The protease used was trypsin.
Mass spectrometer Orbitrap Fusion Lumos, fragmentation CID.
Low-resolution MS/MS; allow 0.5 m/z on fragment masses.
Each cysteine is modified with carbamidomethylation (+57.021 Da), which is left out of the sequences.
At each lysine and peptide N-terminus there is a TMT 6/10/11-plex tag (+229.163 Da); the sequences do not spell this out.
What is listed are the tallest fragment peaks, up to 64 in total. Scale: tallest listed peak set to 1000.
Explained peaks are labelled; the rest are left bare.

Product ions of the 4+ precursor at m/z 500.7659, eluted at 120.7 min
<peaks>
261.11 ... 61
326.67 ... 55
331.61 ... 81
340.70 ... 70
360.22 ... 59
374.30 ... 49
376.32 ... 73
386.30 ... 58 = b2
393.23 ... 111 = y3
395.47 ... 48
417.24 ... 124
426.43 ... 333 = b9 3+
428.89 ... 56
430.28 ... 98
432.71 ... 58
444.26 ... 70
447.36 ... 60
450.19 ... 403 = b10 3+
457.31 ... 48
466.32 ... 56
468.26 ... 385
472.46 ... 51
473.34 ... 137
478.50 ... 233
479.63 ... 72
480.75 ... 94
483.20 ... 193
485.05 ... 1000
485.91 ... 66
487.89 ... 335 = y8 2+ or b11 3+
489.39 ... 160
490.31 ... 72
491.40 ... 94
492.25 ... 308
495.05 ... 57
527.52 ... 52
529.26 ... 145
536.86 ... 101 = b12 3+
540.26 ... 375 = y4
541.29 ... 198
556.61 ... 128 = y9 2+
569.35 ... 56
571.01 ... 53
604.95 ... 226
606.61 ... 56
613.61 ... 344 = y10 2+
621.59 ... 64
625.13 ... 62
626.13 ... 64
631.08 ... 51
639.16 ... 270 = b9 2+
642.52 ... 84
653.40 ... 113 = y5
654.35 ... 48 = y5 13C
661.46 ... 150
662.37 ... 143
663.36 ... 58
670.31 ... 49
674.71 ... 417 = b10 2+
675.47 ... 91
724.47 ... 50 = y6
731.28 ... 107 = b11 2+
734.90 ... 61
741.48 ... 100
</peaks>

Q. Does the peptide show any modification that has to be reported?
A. Yes. To report: oxidation on M3.

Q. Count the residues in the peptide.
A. Number of residues: 15.

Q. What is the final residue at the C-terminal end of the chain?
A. Arginine [R].

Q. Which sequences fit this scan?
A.
1. VGM(ox)EINHLHALFMSR (0.99)